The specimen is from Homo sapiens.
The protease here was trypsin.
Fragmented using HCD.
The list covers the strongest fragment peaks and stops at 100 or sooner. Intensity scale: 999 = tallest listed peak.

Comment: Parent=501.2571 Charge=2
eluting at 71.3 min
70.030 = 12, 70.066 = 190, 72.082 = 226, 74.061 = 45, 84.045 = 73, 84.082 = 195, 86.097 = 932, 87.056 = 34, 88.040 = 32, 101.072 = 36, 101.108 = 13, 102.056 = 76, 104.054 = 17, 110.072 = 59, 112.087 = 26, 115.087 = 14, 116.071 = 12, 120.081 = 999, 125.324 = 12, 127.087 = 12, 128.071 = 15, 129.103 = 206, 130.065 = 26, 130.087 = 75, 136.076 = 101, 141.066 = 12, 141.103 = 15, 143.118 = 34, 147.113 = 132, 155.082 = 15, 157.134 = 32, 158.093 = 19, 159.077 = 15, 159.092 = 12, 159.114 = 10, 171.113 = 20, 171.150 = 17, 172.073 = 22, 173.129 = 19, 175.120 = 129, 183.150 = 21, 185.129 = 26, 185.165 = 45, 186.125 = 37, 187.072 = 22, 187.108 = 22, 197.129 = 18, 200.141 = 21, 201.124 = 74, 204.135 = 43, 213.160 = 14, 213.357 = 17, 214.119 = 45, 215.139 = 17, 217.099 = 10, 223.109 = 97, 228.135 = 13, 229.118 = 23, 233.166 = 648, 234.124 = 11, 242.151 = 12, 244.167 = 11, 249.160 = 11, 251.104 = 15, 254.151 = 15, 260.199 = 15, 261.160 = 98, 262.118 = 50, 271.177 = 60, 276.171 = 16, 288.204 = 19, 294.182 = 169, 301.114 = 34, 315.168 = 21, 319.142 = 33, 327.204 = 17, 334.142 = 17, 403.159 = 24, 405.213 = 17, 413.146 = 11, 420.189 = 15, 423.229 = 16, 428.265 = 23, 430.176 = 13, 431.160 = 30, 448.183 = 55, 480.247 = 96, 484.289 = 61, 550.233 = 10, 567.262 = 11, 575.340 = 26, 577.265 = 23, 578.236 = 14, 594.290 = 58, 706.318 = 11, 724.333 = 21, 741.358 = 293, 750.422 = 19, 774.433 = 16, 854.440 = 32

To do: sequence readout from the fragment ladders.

Precursor neutral mass is 1000.500 Da (m/z 501.2571, charge state 2+).

y series (read from the C-terminus; start 19.018, water plus a proton):
y1 147.113: +128.095 = K
y2 294.182: +147.069 = F
y3 423.229: +129.047 = E
y4 480.247: +57.018 = G
y5 594.290: +114.043 = N
y6 741.358: +147.068 = F
y7 854.440: +113.082 = L/I
Taking the last y ion from MH+ leaves 147.07 = F

Record: peptide FIFNGEFK, matched; mass 1000.502 Da, calculated. Telling L from I takes more than these masses.

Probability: 0.99
Peak identities: y1 147.11, y2 294.18, y3 423.23, y4 480.25, y5 594.29, y6 741.36, y7 854.44, b2 261.16, y1-H2O 129.10, y1-NH3 130.09, y2-H2O 276.17, y3-H2O 405.21, y5-NH3 577.27, y6-NH3 724.33, a2 233.17, internal-GE-CO 159.08, internal-NG 172.07, internal-GE 187.07, internal-FN-CO 234.12, internal-FN 262.12, internal-NGE 301.11, internal-FNG 319.14, internal-GEF 334.14, internal-FNGE 448.18, immonium E-H2O 84.05, immonium K-NH3 84.08, immonium L/I 86.10, immonium N 87.06, immonium K 101.11, immonium E 102.06, immonium F 120.08